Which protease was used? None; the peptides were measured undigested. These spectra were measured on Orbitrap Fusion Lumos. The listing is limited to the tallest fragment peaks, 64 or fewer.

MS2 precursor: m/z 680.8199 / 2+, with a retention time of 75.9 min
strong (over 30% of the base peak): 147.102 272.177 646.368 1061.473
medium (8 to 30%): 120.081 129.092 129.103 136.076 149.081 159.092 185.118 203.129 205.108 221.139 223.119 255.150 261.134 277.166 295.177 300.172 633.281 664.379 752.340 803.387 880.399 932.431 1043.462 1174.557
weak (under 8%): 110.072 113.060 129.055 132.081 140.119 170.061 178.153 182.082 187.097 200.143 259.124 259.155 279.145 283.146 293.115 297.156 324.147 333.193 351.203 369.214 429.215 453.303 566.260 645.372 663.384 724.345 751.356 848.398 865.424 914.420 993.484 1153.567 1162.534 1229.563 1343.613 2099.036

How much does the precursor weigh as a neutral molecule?
1359.625 Da, i.e. (m/z − 1.00728) × 2.

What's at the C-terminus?
Y, that is, tyrosine.

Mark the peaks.
y1 +Y 182.082 | y4 +HWQ 633.281 | y6 +GI 803.387 | y7 +E 932.431 | y8 +E 1061.473 | y9 +L 1174.557 | b2 +WL 300.172 | b3 +E 429.215 | b7 865.424 | y2-NH3 293.115 | y7-H2O 914.420 | y8-H2O 1043.462 | b9-NH3 1162.534 | a2 272.177 | H immonium 110.072 | Y immonium 136.076 | W immonium 159.092

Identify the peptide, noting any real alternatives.
WLEEGIHWQY
Certainty: 99%

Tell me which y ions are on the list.
y1, y4, y6, y7, y8 and y9.

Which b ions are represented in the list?
b2, b3 and b7.